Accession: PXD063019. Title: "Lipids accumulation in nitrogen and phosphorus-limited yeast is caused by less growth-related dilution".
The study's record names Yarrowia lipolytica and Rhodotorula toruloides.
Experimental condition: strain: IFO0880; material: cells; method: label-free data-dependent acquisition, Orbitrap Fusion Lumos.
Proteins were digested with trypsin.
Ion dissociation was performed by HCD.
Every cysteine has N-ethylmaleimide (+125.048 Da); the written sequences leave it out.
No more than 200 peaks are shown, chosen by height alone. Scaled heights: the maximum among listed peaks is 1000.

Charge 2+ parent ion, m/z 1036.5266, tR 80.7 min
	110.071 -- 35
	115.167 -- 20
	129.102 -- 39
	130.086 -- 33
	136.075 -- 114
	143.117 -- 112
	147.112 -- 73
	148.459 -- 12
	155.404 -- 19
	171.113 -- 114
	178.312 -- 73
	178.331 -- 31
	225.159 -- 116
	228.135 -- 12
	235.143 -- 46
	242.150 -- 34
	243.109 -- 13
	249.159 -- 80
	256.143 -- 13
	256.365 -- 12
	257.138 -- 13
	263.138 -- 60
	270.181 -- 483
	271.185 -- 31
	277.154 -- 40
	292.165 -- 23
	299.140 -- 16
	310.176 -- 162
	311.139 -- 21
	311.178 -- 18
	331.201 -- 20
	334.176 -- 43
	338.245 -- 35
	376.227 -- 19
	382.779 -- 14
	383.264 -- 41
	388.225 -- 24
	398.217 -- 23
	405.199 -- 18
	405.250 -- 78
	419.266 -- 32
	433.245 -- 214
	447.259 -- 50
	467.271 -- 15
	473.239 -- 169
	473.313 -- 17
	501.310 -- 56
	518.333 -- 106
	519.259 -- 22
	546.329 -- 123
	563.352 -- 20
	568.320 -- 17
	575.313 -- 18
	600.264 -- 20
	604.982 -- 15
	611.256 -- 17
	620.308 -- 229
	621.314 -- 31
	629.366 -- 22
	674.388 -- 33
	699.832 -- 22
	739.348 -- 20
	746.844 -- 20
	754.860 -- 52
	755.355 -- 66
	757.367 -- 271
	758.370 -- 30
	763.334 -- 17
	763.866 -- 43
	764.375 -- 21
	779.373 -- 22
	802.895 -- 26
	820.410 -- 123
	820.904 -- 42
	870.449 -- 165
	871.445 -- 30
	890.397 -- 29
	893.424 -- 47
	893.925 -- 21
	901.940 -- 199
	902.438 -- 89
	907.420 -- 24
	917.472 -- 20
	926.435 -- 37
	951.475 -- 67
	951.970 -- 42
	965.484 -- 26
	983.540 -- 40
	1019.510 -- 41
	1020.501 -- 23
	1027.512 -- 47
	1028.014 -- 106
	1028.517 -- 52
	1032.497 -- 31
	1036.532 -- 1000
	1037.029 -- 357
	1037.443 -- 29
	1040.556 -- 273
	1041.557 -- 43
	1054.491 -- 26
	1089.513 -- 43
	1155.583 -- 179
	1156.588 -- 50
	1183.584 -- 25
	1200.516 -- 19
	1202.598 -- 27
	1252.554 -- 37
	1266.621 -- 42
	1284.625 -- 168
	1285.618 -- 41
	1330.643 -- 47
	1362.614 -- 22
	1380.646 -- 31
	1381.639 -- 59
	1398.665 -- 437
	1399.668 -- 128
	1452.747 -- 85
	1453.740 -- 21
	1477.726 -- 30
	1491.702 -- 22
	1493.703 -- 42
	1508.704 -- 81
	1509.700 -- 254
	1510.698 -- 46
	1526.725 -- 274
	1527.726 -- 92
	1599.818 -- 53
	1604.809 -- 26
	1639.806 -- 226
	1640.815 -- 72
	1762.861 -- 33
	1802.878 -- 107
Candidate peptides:
#1 GLVYLQNEDGLLHFYYK, secure, 99%
Mods: none; Cleavages seen: 15 of 16; Order not shown by the fragments: G1-L2
Labelled peaks: [(147.112, "y(1)"), (310.176, "y(2)"), (473.239, "y(3)"), (620.308, "y(4)"), (757.367, "y(5)"), (870.449, "y(6)"), (983.540, "y(7)"), (1040.556, "y(8)"), (1155.583, "y(9)"), (1284.625, "y(10)"), (1398.665, "y(11)"), (699.832, "y(11)²⁺"), (1526.725, "y(12)"), (763.866, "y(12)²⁺"), (1639.806, "y(13)"), (820.410, "y(13)²⁺"), (1802.878, "y(14)"), (901.940, "y(14)²⁺"), (951.475, "y(15)²⁺"), (171.113, "b(2)"), (270.181, "b(3)"), (433.245, "b(4)"), (546.329, "b(5)"), (674.388, "b(6)"), (917.472, "b(8)"), (1032.497, "b(9)"), (1089.513, "b(10)"), (1202.598, "b(11)"), (1452.747, "b(13)"), (1599.818, "b(14)"), (129.102, "y(1)-H2O"), (130.086, "y(1)-NH3"), (292.165, "y(2)-H2O"), (1266.621, "y(10)-H2O"), (1380.646, "y(11)-H2O"), (1381.639, "y(11)-NH3"), (1508.704, "y(12)-H2O"), (1509.700, "y(12)-NH3"), (754.860, "y(12)-H2O²⁺"), (755.355, "y(12)-NH3²⁺"), (893.424, "y(14)-NH3²⁺"), (143.117, "a(2)"), (405.250, "a(4)"), (518.333, "a(5)"), (1027.512, "precursor-H2O²⁺"), (1028.014, "precursor-NH3²⁺"), (1036.532, "precursor²⁺"), (235.143, "int. VY-CO"), (242.150, "int. LQ"), (243.109, "int. QN"), (249.159, "int. YL-CO"), (263.138, "int. VY"), (277.154, "int. YL"), (311.139, "int. FY"), (398.217, "int. LHF"), (519.259, "int. YLQN"), (110.071, "immonium H"), (136.075, "immonium Y"), (271.185, "b(3) 13C"), (311.178, "y(2) 13C"), (621.314, "y(4) 13C"), (758.370, "y(5) 13C"), (820.904, "y(13)²⁺ 13C"), (871.445, "y(6) 13C"), (893.925, "y(14)-NH3²⁺ 13C"), (902.438, "y(14)²⁺ 13C"), (951.970, "y(15)²⁺ 13C"), (1028.517, "precursor-NH3²⁺ 13C"), (1037.029, "precursor²⁺ 13C"), (1041.557, "y(8) 13C"), (1156.588, "y(9) 13C"), (1285.618, "y(10) 13C"), (1399.668, "y(11) 13C"), (1453.740, "b(13) 13C"), (1510.698, "y(12)-NH3 13C"), (1527.726, "y(12) 13C"), (1640.815, "y(13) 13C")]